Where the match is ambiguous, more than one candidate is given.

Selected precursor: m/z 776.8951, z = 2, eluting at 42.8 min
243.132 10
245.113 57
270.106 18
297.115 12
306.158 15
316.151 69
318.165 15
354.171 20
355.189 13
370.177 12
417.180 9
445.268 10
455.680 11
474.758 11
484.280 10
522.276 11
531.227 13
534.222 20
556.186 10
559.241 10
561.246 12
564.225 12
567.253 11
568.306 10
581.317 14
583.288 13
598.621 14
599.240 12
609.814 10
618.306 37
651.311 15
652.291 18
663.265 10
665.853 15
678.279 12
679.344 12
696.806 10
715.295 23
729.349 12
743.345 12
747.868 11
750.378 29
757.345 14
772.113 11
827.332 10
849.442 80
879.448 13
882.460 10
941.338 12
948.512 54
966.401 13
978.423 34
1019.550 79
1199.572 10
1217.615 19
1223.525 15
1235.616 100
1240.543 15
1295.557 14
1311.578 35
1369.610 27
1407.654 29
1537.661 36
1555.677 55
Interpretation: APGQPAEVVVADTLGE, 99%
PTMs: none
Precursor error: -1.5 ppm
Cleavages seen: 8 of 15
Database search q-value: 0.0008
Protein: 3-deoxy-D-manno-octulosonic acid transferase (CCNA_00304, A0A0H3C6H2)
Position in protein: 300-315
Measured neutral mass: 1551.776 Da
Peptide ends: one end was not made by the enzyme
Order not fixed by the main ion series: A1-Q4, P5-A6, D12-T13, L14-E16
Identified fragments:
* 318.165 = y3
* 354.171 = b4
* 522.276 = b6
* 651.311 = b7
* 750.378 = b8
* 849.442 = b9
* 948.512 = b10
* 1019.550 = b11
* 1217.615 = b13-H2O
* 1235.616 = b13

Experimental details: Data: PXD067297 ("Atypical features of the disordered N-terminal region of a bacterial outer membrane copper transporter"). Origin (species): Caulobacter vibrioides NA1000. Experimental condition: strain: NA1000; medium: PYE. The proteins had been digested by trypsin. Instrument of acquisition: timsTOF Pro.